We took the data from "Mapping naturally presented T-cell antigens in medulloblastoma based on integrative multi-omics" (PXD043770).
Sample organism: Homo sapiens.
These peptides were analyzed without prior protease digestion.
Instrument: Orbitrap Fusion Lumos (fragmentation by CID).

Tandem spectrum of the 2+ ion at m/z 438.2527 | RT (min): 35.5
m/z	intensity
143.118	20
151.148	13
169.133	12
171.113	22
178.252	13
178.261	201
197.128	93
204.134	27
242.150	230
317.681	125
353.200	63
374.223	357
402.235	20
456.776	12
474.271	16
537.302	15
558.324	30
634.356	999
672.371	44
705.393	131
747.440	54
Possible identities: {"GALPYAVGK": 0.99}
Mods: none; Formula: C41H66N10O11; Mass error: -0.5 ppm; Explained intensity: 76%; Bond coverage: 4 of 8; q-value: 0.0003; Measured neutral mass: 874.491 Da; Order not fixed by the main ion series: G1-A2, Y5-V7, G8-K9
Annotated peaks:
634.356,y6+
374.223,y7++
242.150,b3+
317.681,y6++
747.440,y7+
672.371,b7+
204.134,y2+
171.113,AV internal
143.118,AV-CO internal
537.302,y5+